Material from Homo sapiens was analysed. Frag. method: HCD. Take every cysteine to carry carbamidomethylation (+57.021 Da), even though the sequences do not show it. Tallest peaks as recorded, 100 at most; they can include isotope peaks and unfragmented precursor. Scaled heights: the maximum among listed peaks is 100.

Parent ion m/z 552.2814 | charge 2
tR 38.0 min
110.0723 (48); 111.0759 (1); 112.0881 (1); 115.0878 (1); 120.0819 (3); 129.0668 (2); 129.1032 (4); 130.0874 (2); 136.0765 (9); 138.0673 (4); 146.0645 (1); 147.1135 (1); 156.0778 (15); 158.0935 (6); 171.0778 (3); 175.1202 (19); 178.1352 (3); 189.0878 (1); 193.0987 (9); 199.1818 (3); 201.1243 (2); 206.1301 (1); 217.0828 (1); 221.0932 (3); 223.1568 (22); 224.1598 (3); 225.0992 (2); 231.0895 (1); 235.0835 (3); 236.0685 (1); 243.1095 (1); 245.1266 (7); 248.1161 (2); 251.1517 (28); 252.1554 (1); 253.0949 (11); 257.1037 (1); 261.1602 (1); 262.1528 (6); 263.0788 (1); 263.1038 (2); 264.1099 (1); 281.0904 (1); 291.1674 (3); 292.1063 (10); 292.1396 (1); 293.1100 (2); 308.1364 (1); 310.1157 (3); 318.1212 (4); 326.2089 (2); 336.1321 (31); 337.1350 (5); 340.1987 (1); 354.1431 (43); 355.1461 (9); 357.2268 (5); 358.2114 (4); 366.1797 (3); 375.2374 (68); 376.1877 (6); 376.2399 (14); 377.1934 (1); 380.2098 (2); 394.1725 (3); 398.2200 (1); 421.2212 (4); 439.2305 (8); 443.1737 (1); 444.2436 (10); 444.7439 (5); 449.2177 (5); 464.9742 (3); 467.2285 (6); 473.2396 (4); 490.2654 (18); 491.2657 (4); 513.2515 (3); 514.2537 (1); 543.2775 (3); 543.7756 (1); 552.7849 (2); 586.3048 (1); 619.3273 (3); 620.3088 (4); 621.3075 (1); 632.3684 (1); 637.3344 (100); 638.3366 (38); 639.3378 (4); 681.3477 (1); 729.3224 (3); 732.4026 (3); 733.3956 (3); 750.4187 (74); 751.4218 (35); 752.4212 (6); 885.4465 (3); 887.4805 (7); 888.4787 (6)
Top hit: TDHLFDLSR [high]
PTMs: none
Molecular formula: C48H74N14O16
Theoretical neutral mass: 1102.5407 Da
Precursor error: +6.8 ppm
Explained intensity: 85%
Bond coverage: 7 of 8
Residues whose order the peaks leave open: T1-D2
Fragment annotation:
y1	175.1202
y2	262.1528
y3	375.2374
y4	490.2654
y5	637.3344
y6	750.4187
y7	887.4805
y7++	444.2436
b2	217.0828
b3	354.1431
b4	467.2285
b6	729.3224
y1-NH3	158.0935
y2-NH3	245.1266
y3-H2O	357.2268
y3-NH3	358.2114
y4-NH3	473.2396
y5-H2O	619.3273
y5-NH3	620.3088
y6-H2O	732.4026
y6-NH3	733.3956
b3-H2O	336.1321
b4-H2O	449.2177
a2	189.0878
a4	439.2305
parent-H2O++	543.2775
int(LS)	201.1243
int(HL-CO)	223.1568
int(DH-CO)	225.0992
int(HL)	251.1517
int(DH)	253.0949
int(LF)	261.1602
int(FD)	263.1038
int(DHL)	366.1797
int(LFD)	376.1877
int(HLF)	398.2200
int(DHLF)	513.2515
immonium H	110.0723
immonium R-NH3	112.0881
immonium F	120.0819
immonium H isotope	111.0759
int(HL-CO) isotope	224.1598
int(HL) isotope	252.1554
b3-H2O isotope	337.1350
b3 isotope	355.1461
y3 isotope	376.2399
int(LFD) isotope	377.1934
y7++ isotope	444.7439
y4 isotope	491.2657
int(DHLF) isotope	514.2537
parent-H2O++ isotope	543.7756
y5-NH3 isotope	621.3075
y5 isotope	638.3366
y5 2nd isotope	639.3378
y6 isotope	751.4218
y6 2nd isotope	752.4212
y7 isotope	888.4787